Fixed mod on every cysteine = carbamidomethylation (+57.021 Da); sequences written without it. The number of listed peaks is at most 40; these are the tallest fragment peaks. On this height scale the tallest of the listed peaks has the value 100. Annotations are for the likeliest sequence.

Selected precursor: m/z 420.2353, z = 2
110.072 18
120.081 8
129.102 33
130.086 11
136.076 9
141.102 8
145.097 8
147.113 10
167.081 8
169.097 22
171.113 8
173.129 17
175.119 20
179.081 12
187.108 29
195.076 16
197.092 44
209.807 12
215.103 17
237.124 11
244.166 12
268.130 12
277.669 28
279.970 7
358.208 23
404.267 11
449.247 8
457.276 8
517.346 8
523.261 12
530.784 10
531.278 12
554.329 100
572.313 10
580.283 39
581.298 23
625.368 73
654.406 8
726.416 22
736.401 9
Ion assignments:
- 554.33: y6
- 625.37: y7
- 197.09: b2-H2O
- 129.10: y1-H2O
- 187.11: a2
- 277.67: y6++
- 358.21: y4
- 726.42: y8
- 169.10: int AP
- 215.10: b2
- 268.13: b3-H2O
- 244.17: y2
- 130.09: y1-NH3
- 147.11: y1
- 141.10: int AP-CO
- 457.28: y5
Sequence: (ac)-ATAPVGGPK
Estimated confidence: 99%
Calculated monoisotopic mass: 838.4549 Da
Error: +1.4 ppm
Share of listed intensity explained: 60%
Cleavages seen: 7 of 8
Source protein: Aurora kinase A (AURKA, O14965)
Order taken from the database: none

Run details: Species: Homo sapiens. The study examines how HER2-positive BT-474 breast cancer cells respond to the kinase inhibitor lapatinib and how kinome reprogramming and signalling rewiring arise in an established lapatinib-resistant cell line model. Proteome, kinome and phosphoproteome were profiled by mass spectrometry in three biological replicates. Experimental condition: material: cultured breast cancer cells. Proteolysis: trypsin. The experiment used HCD for fragmentation.